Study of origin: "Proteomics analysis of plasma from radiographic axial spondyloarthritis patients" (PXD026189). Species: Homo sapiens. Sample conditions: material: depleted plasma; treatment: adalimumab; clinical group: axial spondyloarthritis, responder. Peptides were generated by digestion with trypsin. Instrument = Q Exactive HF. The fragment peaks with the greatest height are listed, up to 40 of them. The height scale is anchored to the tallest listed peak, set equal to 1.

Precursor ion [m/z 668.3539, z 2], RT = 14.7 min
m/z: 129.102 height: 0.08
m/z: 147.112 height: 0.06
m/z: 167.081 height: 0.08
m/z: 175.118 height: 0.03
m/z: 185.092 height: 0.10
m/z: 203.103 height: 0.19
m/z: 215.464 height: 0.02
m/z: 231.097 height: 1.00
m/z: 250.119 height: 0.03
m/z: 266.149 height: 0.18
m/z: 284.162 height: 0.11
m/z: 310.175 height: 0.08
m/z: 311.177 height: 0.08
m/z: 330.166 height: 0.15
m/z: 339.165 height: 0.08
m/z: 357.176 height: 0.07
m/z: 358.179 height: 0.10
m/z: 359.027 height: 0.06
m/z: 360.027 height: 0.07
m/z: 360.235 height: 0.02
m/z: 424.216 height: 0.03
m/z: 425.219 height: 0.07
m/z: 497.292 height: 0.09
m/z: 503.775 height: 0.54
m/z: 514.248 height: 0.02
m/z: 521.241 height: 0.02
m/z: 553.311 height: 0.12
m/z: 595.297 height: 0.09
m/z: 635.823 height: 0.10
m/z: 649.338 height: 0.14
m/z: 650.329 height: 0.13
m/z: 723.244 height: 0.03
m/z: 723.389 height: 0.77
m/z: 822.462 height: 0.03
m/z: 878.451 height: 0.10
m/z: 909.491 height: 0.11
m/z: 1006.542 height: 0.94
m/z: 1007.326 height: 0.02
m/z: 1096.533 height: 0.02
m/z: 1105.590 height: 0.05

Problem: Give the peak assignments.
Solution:
y1-H2O+	129.102
y1+	147.112
PS-H2O internal	167.081
PS internal	185.092
a2+	203.103
b2+	231.097
VPS-H2O internal	266.149
VPS internal	284.162
b3+	330.166
y3+	360.235
y4+	497.292
y9++	503.775
b5+	514.248
y10++	553.311
b11++	595.297
y6+	723.389
y7+	822.462
y8+	909.491
y9+	1006.542

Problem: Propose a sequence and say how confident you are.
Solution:
1) TEVPSVPEHGRK	99%